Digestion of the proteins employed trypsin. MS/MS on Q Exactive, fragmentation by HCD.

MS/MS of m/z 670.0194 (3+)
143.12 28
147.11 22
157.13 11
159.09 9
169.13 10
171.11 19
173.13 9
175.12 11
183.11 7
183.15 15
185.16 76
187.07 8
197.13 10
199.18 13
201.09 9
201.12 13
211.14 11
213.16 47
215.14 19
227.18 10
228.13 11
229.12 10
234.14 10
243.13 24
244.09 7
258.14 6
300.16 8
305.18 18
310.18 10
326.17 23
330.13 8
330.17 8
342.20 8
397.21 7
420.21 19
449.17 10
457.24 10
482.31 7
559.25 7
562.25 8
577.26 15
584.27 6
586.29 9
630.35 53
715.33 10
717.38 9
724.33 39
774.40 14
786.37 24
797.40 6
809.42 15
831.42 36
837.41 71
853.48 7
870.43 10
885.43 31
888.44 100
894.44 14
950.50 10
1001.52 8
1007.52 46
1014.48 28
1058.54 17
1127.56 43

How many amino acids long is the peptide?
20 residues.

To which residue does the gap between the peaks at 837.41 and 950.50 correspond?
They sit 113.09 apart, and that matches leucine or isoleucine (L/I) (residue mass 113.08).

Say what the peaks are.
143.12 = int(IG-CO) | 147.11 = y1 | 171.11 = int(IG) | 183.15 = int(PL-CO) | 187.07 = int(DA) | 199.18 = int(II-CO) | 201.12 = int(LD-CO) | 211.14 = int(PL) | 227.18 = int(II) | 228.13 = int(GIG) | 229.12 = int(LD) | 234.14 = y2 | 258.14 = y5-H2O^2 | 300.16 = int(LDA) | 305.18 = y3 | 326.17 = int(PLD) | 397.21 = int(PLDA) | 420.21 = y4 | 449.17 = int(FDAD) | 559.25 = b5-H2O | 577.26 = b5 | 630.35 = y6 | 717.38 = y7 | 724.33 = b6 | 774.40 = y8 | 809.42 = a7 | 831.42 = y9 | 837.41 = b7 | 870.43 = y10-H2O | 888.44 = y10 | 950.50 = b8 | 1001.52 = y11 | 1007.52 = b9 | 1058.54 = y12

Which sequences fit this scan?
KFDADFIIGIGGGSPLDASK
Match probability: 99%

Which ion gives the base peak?
The peak at m/z 888.44 is assigned to y10, which represents the last 10 residues (GGGSPLDASK), charge 1+.

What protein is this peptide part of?
Iron-containing alcohol dehydrogenase (Cthe_2579, A3DIK0, Acetivibrio thermocellus), residues 85 to 104.

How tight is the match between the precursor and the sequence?
The theoretical m/z is 670.0177, which gives an error of +2.5 ppm.